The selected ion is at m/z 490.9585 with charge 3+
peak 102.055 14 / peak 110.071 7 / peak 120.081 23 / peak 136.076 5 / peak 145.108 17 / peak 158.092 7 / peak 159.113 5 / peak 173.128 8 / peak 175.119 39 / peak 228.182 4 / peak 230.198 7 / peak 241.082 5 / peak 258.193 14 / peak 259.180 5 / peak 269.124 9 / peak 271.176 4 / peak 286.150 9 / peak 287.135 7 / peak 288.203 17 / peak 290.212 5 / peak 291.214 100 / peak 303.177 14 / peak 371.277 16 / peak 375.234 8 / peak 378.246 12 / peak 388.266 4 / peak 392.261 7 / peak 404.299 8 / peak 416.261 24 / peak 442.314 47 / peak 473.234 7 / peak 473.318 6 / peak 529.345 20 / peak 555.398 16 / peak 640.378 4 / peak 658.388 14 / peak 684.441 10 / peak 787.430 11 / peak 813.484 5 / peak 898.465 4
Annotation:
- y1, 175.119
- y2, 303.177
- y3, 416.261
- y4, 529.345
- y5, 658.388
- y6, 787.430
- b1, 258.193
- b2, 371.277
- b3, 442.314
- b4, 555.398
- b5, 684.441
- b6, 813.484
- y1-NH3, 158.092
- y2-NH3, 286.150
- y5-H2O, 640.378
- y7-H2O, 898.465
- a1, 230.198
- E immonium, 102.055
- cleaved tag, 145.108
Putative peptide: (itraq4)-LLAIEEELIQR - 99%
Molecular formula: C63[13C]3H115N16[15N]O20
Theoretical neutral mass: 1469.8575 Da
Share of listed intensity explained: 53%
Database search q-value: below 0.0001
Organism: Mus musculus
Observed mass: 1469.854 Da

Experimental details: Sample source (organism): Mus musculus. Sample details: material: sperm; itraq mix: Cmtm4 knockout and wild type. The proteins had been digested by trypsin. The mass spectrometer was Q Exactive.